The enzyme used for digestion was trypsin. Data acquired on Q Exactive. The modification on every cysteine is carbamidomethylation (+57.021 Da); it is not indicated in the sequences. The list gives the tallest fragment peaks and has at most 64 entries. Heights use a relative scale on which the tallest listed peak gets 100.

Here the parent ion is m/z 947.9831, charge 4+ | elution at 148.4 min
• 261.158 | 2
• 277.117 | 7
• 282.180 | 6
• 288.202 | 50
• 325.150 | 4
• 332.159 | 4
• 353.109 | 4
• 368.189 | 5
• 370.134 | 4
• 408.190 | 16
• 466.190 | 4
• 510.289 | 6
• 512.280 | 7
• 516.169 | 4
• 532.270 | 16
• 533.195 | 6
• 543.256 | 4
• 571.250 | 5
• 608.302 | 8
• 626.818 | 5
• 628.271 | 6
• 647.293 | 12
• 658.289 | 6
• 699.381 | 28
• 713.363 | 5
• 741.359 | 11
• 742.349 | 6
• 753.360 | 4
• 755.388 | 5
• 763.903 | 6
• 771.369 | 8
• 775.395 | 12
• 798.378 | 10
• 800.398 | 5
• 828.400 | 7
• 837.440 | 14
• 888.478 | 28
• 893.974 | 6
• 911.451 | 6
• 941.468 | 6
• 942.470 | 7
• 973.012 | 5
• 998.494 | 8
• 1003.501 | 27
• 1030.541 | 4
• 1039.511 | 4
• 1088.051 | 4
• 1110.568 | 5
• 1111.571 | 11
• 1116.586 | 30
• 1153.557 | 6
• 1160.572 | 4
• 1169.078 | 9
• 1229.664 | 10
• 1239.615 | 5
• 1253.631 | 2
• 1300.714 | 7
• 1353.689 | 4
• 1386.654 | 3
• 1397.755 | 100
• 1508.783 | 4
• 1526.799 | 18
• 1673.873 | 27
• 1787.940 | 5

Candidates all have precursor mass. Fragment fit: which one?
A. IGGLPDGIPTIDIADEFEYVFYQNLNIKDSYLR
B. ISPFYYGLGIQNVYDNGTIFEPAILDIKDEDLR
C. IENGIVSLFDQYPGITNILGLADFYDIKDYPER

B

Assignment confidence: 99%
Fragment assignments: 261.158 -> IF internal; 277.117 -> FE internal; 282.180 -> PAI internal; 288.202 -> y2+; 332.159 -> SPF internal; 408.190 -> PFY internal; 510.289 -> PAILD internal; 532.270 -> y4+; 571.250 -> PFYY internal; 608.302 -> b5+; 628.271 -> PFYYG internal; 647.293 -> y5+; 699.381 -> y12++; 741.359 -> PFYYGL internal; 753.360 -> b6-H2O+; 755.388 -> y13-NH3++; 763.903 -> y13++; 771.369 -> b6+; 775.395 -> y6+; 800.398 -> a7+; 828.400 -> b7+; 837.440 -> y14++; 888.478 -> y7+; 893.974 -> y15++; 941.468 -> b8+; 942.470 -> b8+ M+1; 973.012 -> y17++; 998.494 -> b9+; 1003.501 -> y8+; 1111.571 -> b10+; 1116.586 -> y9+; 1160.572 -> y20-NH3++; 1169.078 -> y20++; 1229.664 -> y10+; 1300.714 -> y11+; 1353.689 -> b12+; 1397.755 -> y12+; 1508.783 -> y13-H2O+; 1526.799 -> y13+; 1673.873 -> y14+